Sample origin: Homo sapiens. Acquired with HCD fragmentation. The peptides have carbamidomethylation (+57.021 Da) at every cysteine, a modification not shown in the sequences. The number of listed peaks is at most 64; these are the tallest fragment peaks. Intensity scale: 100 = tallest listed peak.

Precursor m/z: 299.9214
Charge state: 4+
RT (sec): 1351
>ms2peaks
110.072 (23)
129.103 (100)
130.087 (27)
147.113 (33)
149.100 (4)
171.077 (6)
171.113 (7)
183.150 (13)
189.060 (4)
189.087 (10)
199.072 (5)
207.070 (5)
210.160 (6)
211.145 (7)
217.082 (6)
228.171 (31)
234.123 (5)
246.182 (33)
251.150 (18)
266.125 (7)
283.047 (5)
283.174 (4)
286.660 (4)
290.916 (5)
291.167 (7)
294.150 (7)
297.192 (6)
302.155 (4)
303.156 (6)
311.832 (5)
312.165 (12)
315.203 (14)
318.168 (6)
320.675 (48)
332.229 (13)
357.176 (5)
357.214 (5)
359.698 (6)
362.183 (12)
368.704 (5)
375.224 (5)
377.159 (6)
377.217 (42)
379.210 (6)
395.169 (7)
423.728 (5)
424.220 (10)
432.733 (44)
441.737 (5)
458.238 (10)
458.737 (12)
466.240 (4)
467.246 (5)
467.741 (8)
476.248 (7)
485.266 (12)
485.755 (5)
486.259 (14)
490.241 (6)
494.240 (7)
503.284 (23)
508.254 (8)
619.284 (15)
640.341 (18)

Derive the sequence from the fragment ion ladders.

Precursor m/z 299.9214, charge 4+, neutral mass 1195.656 Da.

Stepping through the y ions from the C-terminus, beginning from water plus a proton (19.018):
y1 147.113: +128.095 = K
y2 246.182: +99.069 = V
y3 375.224: +129.042 = E
y4 503.284: +128.060 = Q
y5 640.341: +137.057 = H
What is left from the last y ion to MH+: 556.32 = an unassigned stretch

b series read N-terminus first; origin at a proton (1.007):
b2 228.171: +227.164 = possibly K + V (order not shown)
b3 315.203: +87.032 = S

The complement of y 640.341 lies 242.13 from b 315.203: possibly E + L/I, or K + N (order not shown)

From these steps alone: {227.164}S{242.13}HQEVK.

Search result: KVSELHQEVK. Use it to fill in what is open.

KV accounts for the 227.164 gap (calc. 227.163).
EL accounts for the 242.13 gap (calc. 242.127).
The peptide's calculated mass is 1195.656 Da.

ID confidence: 0.99
Fragment ions: y1-H2O at 129.10 | y5²⁺ at 320.68 | y7-H2O²⁺ at 432.73 | y6²⁺ at 377.22 | y1 at 147.11 | y2 at 246.18 | b2 at 228.17 | y1-NH3 at 130.09 | imm(H) at 110.07 | y4 at 503.28 | int(LH) at 251.15 | y5 at 640.34 | y4-NH3 at 486.26 | b3 at 315.20 | y5-NH3²⁺ at 312.17 | int(SE-CO) at 189.09 | int(ELHQ) at 508.25 | int(HQ) at 266.13 | b2-NH3 at 211.15 | int(HQEV) at 494.24 | int(HQE) at 395.17 | b8²⁺ at 476.25 | int(SE) at 217.08 | int(LHQ) at 379.21 | int(HQE-H2O) at 377.16 | b2-H2O at 210.16 | b3-H2O at 297.19 | b8-H2O²⁺ at 467.25 | y7²⁺ at 441.74 | y3-H2O at 357.21 | y6-NH3²⁺ at 368.70 | y3 at 375.22 | int(QEV) at 357.18 | int(SE-H2O) at 199.07 | b3-H2O²⁺ at 149.10